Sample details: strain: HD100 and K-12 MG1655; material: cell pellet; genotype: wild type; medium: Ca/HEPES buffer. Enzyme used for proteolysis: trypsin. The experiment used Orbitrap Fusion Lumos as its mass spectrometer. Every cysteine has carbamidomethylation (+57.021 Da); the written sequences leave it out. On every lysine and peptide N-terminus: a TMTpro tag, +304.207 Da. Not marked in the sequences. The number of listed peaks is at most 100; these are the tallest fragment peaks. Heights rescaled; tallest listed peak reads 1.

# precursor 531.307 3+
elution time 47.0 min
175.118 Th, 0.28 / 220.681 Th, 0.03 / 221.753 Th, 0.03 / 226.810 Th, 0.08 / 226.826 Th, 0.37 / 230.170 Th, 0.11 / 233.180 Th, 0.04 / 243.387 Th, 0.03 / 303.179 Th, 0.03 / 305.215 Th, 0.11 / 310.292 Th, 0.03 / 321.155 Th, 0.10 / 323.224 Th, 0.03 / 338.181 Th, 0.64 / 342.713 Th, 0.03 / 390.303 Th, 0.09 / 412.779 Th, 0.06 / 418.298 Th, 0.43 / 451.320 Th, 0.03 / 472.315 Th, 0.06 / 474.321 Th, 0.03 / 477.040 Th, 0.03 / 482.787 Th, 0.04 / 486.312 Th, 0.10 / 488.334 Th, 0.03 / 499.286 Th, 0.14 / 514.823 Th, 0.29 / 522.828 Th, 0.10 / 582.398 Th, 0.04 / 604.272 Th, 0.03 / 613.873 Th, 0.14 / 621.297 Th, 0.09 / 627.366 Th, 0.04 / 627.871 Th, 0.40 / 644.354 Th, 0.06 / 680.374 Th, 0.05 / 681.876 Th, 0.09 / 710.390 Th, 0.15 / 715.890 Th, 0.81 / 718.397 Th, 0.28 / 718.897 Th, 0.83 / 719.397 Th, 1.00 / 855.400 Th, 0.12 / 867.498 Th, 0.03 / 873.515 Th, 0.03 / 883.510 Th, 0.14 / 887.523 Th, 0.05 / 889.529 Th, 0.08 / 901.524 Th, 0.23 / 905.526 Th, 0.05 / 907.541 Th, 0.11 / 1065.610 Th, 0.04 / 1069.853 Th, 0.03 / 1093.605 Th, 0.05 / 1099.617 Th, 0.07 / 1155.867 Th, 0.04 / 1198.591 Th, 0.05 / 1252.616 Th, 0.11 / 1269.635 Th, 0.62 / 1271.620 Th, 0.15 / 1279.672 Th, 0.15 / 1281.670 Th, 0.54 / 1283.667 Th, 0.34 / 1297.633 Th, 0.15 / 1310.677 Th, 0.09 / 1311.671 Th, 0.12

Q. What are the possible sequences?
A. KSFGPEYR
Probability correct: 99%

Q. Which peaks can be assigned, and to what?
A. 175.118 is y1, 338.181 is y2, 621.297 is y5, 855.400 is y7, 412.779 is b2^2+, 486.312 is b3^2+, 514.823 is b4^2+, 627.871 is b6^2+, 321.155 is y2-NH3, 604.272 is y5-NH3, 305.215 is cleaved tag

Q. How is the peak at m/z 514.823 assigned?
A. The m/z 514.823 peak is b4^2+, meaning the first 4 residues (KSFG), charge 2+.

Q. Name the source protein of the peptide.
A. Uncharacterized protein (Bd3062, Q6MIT6), residues 137 to 144.

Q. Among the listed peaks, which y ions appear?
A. y1, y2, y5 and y7.

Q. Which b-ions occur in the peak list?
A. b2, b3, b4 and b6.